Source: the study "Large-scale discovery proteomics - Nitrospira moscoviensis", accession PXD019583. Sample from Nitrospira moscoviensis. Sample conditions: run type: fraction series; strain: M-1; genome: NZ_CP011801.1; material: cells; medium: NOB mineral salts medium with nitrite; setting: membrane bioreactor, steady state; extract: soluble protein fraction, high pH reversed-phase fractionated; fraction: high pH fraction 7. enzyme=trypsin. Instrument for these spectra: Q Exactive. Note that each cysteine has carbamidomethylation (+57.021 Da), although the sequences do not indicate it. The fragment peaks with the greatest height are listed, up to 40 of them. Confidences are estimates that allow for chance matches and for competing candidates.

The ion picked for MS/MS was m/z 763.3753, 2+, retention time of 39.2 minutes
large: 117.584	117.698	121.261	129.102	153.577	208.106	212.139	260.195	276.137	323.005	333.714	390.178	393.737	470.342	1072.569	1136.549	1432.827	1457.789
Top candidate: M(ox)KNPFGNM(ox)SNILK
Est. probability: 90%
Lower-ranked matches: none
Modifications: oxidation on M1 and oxidation on M8 | Calculated mass: 1524.7429 Da | Mass error: -4.5 ppm | Matched intensity: 39% | Protein match: Nucleoid-associated protein NITMOv2_0205 (ybaB, A0A0K2G6T8) | Position in protein: 1-13 | Taxon: Nitrospira moscoviensis | Measured neutral mass: 1524.736 Da | Stretches of unproven order: M1-K2, P4-I11, L12-K13
Matched peaks:
276.14: b2
129.10: y1-18
212.14: b2-64
390.18: b3
260.20: y2